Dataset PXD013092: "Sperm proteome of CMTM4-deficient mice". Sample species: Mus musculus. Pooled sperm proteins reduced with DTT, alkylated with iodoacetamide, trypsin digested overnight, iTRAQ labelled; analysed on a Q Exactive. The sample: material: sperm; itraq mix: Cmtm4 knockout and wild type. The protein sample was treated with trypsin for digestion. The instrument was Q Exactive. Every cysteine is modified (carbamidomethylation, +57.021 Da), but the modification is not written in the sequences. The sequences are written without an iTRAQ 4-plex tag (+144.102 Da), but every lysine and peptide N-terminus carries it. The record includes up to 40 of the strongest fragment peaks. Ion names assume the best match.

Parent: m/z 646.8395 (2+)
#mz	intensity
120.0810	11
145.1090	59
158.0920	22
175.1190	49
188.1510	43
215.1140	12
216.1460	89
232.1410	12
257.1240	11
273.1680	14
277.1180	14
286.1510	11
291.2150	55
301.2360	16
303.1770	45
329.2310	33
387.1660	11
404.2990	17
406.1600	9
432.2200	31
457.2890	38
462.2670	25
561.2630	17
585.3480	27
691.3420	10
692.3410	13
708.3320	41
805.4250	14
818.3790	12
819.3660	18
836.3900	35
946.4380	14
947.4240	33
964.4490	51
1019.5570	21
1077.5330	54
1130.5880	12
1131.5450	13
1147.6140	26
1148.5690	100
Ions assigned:
immonium F	120.0810
tag ion	145.1090
y1-NH3	158.0920
y1	175.1190
a1	188.1510
y2-NH3	215.1140
b1	216.1460
y2	232.1410
int(QQ)	257.1240
int(FE)	277.1180
y3-NH3	286.1510
a2	301.2360
y3	303.1770
b2	329.2310
int(FEE)	406.1600
y4	432.2200
b3	457.2890
y5	561.2630
b4	585.3480
y6	708.3320
y7-H2O	818.3790
y7-NH3	819.3660
y7	836.3900
y8-H2O	946.4380
y8-NH3	947.4240
y8	964.4490
y9	1077.5330
Best match: AIQQFEEAGR
Estimated probability: 0.99
PTMs: only the fixed ones
Monoisotopic mass: 1291.6642 Da
Intensity explained: 71%
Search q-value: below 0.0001
Protein match: Hyaluronidase PH-20 (Spam1, P48794)
Residues: 187-196
Organism: Mus musculus
Residues whose order the peaks leave open: none